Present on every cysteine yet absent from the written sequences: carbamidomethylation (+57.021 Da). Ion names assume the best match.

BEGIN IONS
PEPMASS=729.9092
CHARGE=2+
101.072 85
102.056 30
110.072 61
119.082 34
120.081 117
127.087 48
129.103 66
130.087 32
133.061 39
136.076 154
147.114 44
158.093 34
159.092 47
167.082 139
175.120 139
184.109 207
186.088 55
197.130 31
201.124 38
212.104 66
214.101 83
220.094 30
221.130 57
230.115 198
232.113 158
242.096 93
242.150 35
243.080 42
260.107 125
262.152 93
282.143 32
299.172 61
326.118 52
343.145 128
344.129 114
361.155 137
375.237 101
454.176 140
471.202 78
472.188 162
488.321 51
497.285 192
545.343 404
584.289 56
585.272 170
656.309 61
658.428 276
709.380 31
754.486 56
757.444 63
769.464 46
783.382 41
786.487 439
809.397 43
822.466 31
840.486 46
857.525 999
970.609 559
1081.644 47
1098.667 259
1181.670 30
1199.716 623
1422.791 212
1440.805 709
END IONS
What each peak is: 101.072 (a1) | 158.093 (y1-NH3) | 175.120 (y1) | 201.124 (LS internal) | 212.104 (TQ-H2O internal) | 230.115 (TQ internal) | 232.113 (a2) | 242.096 (b2-H2O) | 242.150 (QL internal) | 243.080 (b2-NH3) | 260.107 (b2) | 262.152 (y2) | 299.172 (QLG internal) | 343.145 (b3-H2O) | 344.129 (b3-NH3) | 361.155 (b3) | 375.237 (y3) | 471.202 (b4-H2O) | 472.188 (b4-NH3) | 488.321 (y4) | 545.343 (y5) | 584.289 (b5-H2O) | 585.272 (b5-NH3) | 656.309 (b6-NH3) | 658.428 (y6) | 769.464 (y7-NH3) | 783.382 (b7-H2O) | 786.487 (y7) | 857.525 (y8) | 970.609 (y9) | 1081.644 (y10-NH3) | 1098.667 (y10) | 1199.716 (y11)
Candidate peptides:
#1 QMTQLAQLGLLSR: 99%
Modifications: none; Molecular formula: C62H111N19O19S; Calculated mass: 1457.8024 Da; Matched intensity: 67%; Bonds covered: 11 of 12; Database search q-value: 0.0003; Neutral mass: 1457.804 Da; Residues whose order the peaks leave open: Q1-M2

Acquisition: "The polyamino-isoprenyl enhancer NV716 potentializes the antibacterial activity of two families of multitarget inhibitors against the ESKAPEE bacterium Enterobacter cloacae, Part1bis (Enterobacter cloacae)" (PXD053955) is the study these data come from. The sample was taken from Enterobacter cloacae. Conditions of this sample: strain: ATCC 23355; material: cell lysate; extract: streptavidin enrichment of click-labelled proteins. Protease used: trypsin. The instrument in this experiment was Q Exactive Plus. Fragments with a clear isotope pattern were recalculated as singly charged ions.